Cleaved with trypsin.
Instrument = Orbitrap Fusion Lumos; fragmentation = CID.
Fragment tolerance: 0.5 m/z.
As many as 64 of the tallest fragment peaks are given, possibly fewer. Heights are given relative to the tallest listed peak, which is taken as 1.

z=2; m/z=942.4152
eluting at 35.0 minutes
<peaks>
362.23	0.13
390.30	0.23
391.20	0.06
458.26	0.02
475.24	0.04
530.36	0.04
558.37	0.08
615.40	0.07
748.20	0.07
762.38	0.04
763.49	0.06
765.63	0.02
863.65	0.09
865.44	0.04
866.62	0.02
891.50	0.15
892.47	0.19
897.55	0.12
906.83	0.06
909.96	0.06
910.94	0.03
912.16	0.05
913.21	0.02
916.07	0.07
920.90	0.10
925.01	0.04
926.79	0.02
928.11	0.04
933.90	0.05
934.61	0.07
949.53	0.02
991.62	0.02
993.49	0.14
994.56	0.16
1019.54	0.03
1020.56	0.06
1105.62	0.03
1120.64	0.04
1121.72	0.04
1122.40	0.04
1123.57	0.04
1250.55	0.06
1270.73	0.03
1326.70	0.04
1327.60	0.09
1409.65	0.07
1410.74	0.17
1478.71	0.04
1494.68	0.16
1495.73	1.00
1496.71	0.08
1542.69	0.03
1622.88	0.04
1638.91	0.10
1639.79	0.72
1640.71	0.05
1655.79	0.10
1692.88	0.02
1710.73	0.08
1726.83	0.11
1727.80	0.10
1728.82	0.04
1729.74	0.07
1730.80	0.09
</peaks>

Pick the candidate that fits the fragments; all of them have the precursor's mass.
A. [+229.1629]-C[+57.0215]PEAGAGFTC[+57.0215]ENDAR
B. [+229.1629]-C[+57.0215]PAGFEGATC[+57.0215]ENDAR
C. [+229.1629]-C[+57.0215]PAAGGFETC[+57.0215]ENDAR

B
Matched b and y ions: 9 for A, 16 for B and 12 for C.

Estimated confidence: firm
Explained peaks: 362.23 -> a1 | 390.30 -> b1 | 391.20 -> b1 13C | 458.26 -> y4-NH3 | 475.24 -> y4 | 530.36 -> a3 | 558.37 -> b3 | 615.40 -> b4 | 762.38 -> b5 | 863.65 -> a6 | 865.44 -> y7 | 866.62 -> y7 13C | 891.50 -> b6 | 991.62 -> a8 | 993.49 -> y9 | 1019.54 -> b8 | 1120.64 -> b9 | 1121.72 -> b9 13C | 1122.40 -> y10 | 1326.70 -> y12 | 1409.65 -> b11 | 1494.68 -> y14 | 1495.73 -> a12 | 1638.91 -> b13 | 1692.88 -> b14-NH3